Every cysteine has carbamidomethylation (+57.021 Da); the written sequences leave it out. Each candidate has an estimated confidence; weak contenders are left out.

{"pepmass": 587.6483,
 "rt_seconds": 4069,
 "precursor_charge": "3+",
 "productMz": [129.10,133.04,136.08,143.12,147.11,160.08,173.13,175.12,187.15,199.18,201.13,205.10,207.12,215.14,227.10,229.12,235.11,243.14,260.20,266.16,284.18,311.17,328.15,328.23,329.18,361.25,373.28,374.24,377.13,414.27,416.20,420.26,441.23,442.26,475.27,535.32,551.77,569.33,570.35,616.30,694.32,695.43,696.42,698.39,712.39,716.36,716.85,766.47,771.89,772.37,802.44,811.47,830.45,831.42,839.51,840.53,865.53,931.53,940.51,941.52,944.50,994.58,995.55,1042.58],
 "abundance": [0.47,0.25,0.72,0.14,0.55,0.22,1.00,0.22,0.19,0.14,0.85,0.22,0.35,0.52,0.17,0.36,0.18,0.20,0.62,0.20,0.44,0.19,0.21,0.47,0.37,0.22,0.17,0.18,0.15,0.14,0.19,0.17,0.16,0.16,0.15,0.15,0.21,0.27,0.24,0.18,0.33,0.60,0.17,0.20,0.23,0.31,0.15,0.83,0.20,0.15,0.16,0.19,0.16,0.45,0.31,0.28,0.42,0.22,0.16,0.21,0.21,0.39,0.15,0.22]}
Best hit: FSCSATLEVAGQLIHK
Conf.: 90%
Modified residues: only the fixed ones; Elemental formula: C77H125N21O24S; Theoretical neutral mass: 1759.8927 Da; Precursor mass error: +17.2 ppm; From protein: Intercellular adhesion molecule 1 (ICAM1, P05362); Location: 369-384; Cleavage: one end was not made by the enzyme; Order taken from the database: F1-S2, C3-L7, G11-I14
Ions assigned: 129.10 is y1-H2O+, 133.04 is Imm-C(cam), 147.11 is y1+, 207.12 is a2+, 235.11 is b2+, 266.16 is y2-H2O+, 284.18 is y2+, 377.13 is b3-H2O+, 695.43 is y6+, 766.47 is y7+, 865.53 is y8+, 994.58 is y9+

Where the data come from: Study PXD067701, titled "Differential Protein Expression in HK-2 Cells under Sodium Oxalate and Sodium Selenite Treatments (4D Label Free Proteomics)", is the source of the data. The sample was taken from Homo sapiens. Sample conditions: strain: HK-2; material: cells. Enzyme used for proteolysis: trypsin. The spectra come from Q Exactive, and fragmentation was by HCD.